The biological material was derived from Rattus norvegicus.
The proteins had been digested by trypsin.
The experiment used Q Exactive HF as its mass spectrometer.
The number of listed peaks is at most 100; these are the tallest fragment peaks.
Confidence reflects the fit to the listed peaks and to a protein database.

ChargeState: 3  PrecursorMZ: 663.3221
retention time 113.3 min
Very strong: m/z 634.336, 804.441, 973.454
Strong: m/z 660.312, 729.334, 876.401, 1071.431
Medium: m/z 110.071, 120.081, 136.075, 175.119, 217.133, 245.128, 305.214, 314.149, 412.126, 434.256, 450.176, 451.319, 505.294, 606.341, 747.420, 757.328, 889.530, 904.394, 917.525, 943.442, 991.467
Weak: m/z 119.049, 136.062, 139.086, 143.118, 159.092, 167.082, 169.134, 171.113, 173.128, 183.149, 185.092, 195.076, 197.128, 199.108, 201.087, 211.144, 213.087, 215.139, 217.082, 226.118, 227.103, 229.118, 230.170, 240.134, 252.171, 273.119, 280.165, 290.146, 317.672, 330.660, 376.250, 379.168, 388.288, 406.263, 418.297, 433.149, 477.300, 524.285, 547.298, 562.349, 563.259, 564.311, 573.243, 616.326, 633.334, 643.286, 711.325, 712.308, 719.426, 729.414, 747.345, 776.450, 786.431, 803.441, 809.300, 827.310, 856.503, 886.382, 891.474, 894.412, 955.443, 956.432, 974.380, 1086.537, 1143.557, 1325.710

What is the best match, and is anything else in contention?
1. (tmtpro)-EAELGLPFS(ph)PLC(cam)DR, probability 0.99

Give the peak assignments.
* 804.44 = b5
* 973.45 = y8-H3PO4
* 634.34 = b3
* 660.31 = y5
* 876.40 = y7-H3PO4
* 729.33 = y6-H3PO4
* 1071.43 = y8
* 917.53 = b6
* 747.42 = b4
* 217.13 = PF-CO internal
* 175.12 = y1
* 120.08 = immonium F
* 505.29 = b2
* 434.26 = b1
* 889.53 = a6
* 412.13 = PFS(ph) internal
* 450.18 = y3
* 245.13 = PF internal
* 606.34 = a3
* 305.21 = whole tag
* 563.26 = y4
* 827.31 = y6
* 330.66 = y5²⁺
* 143.12 = LG-CO internal
* 786.43 = b5-H2O
* 974.38 = y7
* 719.43 = a4
* 290.15 = y2
* 433.15 = y3-NH3
* 616.33 = b3-H2O
* 406.26 = a1
* 1143.56 = y10-H3PO4
* 643.29 = y5-NH3
* 171.11 = LG internal
* 776.45 = a5
* 183.15 = LP-CO internal
* 477.30 = a2
* 273.12 = y2-NH3
* 201.09 = AE internal
* 809.30 = y6-H2O
* 211.14 = LP internal
* 1086.54 = y9-H3PO4
* 729.41 = b4-H2O

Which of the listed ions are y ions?
y1, y2, y3, y4, y5, y6, y7 and y8.

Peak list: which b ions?
b1, b2, b3, b4, b5 and b6.

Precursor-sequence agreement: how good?
Calculation gives m/z 663.3222, hence an error of -0.1 ppm.